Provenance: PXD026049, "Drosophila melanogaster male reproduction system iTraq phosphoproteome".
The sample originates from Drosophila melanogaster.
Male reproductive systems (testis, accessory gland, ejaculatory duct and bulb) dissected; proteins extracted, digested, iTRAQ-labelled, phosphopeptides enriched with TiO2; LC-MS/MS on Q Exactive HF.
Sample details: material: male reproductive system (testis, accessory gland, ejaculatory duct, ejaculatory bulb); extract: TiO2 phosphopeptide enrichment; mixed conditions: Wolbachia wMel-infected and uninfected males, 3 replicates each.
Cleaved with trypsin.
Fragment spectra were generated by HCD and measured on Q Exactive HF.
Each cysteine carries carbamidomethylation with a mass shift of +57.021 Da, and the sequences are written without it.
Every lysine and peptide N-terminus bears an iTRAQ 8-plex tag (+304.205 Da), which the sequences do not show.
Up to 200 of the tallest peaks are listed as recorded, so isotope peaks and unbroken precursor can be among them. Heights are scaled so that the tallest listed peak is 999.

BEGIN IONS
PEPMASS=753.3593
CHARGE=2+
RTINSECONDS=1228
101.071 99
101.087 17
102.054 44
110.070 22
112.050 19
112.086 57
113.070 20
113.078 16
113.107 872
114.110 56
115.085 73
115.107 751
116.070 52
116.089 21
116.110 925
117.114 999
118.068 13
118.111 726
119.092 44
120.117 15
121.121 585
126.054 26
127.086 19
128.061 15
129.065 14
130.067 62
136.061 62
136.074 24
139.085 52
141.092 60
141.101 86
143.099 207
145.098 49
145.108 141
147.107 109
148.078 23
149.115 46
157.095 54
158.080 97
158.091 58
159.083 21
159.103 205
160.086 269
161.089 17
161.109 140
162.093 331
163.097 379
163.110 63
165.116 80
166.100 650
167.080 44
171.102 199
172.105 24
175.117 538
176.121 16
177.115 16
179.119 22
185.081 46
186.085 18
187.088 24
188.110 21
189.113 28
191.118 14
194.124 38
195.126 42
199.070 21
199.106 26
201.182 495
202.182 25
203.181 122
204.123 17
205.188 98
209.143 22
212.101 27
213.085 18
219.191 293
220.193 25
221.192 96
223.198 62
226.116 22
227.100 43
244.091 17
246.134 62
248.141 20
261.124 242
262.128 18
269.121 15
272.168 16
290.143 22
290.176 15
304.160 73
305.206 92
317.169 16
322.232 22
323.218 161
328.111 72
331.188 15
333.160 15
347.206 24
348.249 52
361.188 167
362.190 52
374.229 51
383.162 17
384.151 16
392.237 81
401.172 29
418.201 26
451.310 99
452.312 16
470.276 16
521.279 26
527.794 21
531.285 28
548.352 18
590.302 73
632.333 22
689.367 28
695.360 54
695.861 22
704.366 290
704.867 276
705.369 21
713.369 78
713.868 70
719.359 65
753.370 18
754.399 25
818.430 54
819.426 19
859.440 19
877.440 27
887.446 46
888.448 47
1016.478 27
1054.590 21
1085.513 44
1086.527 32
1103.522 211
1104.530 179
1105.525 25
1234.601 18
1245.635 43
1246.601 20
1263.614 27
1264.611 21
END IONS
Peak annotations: y1+ +R = 175.117 | y2+ +D = 290.143 | y3+ +Q = 418.201 | y4+ +I = 531.285 | y5+ +T = 632.333 | y6+ +S = 719.359 | y7+ +V = 818.430 | b1+ +S = 392.237 | b2+ +E = 521.279 | y1-NH3+ = 158.091 | y3-NH3+ = 401.172 | y8-H3PO4+ = 887.446 | y9-H3PO4+ = 1016.478 | b3-H3PO4+ = 590.302 | b4-H3PO4+ = 689.367 | b6-H3PO4+ = 877.440 | prec-H3PO4++ = 704.366 | imm Q = 101.071 | imm E = 102.054 | imm R-NH3 = 112.086 | reporter ion = 113.107 | reporter ion = 114.110 | reporter ion = 115.107 | reporter ion = 116.110 | reporter ion = 117.114 | reporter ion = 118.111 | reporter ion = 120.117 | reporter ion = 121.121 | y1+ 13C = 176.121 | prec-H3PO4++ 13C = 704.867 | prec-H3PO4++ 13C2 = 705.369 | y8-H3PO4+ 13C = 888.448
Match: SES(ph)VSTIQDR (99%)
Modified residues: phosphorylation on S3
Molecular formula: C51[13C]7H101N17[15N]O26P
Monoisotopic mass: 1504.7077 Da
Precursor mass error: -2.4 ppm
Cleavages seen: 9 of 9
Protein match: GH18325p (Dmel\CG18568, Q7K2Q5)
Taxon: Drosophila melanogaster
Residues the ladder does not order: none